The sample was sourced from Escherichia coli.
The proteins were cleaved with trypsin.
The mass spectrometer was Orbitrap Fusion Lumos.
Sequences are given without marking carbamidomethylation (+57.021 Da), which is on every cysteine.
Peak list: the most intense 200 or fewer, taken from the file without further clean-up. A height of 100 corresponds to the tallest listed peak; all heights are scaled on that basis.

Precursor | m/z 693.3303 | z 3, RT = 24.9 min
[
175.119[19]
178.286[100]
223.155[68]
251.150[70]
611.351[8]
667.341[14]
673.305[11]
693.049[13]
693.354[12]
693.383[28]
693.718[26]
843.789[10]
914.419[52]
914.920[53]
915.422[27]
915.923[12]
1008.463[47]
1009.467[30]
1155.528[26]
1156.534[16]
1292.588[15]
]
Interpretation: HLPEATHHFPEDYITDR (confidence 0.90)
Error: +1.8 ppm; Intensity explained: 70%; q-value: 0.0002; From protein: GTPase Era (era, P58070); Observed mass: 2076.969 Da; Order not fixed by the main ion series: H1-L2, P3-H7, P10-D12, Y13-D16
Peaks accounted for: y1 = 175.119, a2 = 223.155, b2 = 251.150, y5 = 667.341, int(PEATHH) = 673.305, y15++ = 914.419, y15++ isotope = 914.920, y15++ 2nd isotope = 915.422, y15++ 3rd isotope = 915.923, y8 = 1008.463, y8 isotope = 1009.467, y9 = 1155.528, y9 isotope = 1156.534, y10 = 1292.588